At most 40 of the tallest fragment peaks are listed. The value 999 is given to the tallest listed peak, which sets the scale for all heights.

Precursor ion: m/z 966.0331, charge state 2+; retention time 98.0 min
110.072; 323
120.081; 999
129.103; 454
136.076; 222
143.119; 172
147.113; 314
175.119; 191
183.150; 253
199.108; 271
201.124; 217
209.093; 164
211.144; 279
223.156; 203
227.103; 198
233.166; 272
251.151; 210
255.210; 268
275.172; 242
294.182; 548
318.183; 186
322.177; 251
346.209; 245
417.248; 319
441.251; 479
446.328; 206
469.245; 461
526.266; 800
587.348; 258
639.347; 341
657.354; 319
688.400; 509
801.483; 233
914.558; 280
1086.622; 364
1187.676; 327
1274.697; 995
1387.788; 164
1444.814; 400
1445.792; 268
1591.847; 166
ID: EPLFGISTGN[+0.9840]LITGLAAGAK
Probability correct: 99%
Also possible: -
Modified residues: deamidation on N10 | Monoisotopic mass: 1930.0411 Da | Error: +5.4 ppm | Bonds covered: 15 of 19 | Protein match: Carbamoyl-phosphate synthase [ammonia], mitochondrial (CPS1, P31327) | Protein positions: 288-307 | Taxon: Homo sapiens
Interpreted peaks: 120.08 = imm. F, 1274.70 = y14, 526.27 = b5-H2O, 688.40 = y8, 469.25 = b4-H2O, 129.10 = y1-H2O, 1444.81 = y16, 1086.62 = y12, 639.35 = b6-H2O, 1187.68 = y13, 417.25 = y5, 657.35 = b6, 147.11 = y1, 914.56 = y10, 211.14 = int. PL, 199.11 = a2, 587.35 = y7, 183.15 = int. PL-CO, 322.18 = b3-H2O, 346.21 = y4, 275.17 = y3, 801.48 = y9, 201.12 = y2-NH3, 227.10 = b2, 318.18 = int. LFG, 1591.85 = y17, 209.09 = b2-H2O, 1387.79 = y15

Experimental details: This sample is of Homo sapiens origin. Conditions of this sample: material: liver tissue; method: LC-MS/MS, Q Exactive HF. Digested with trypsin. Precursor fragmentation: HCD.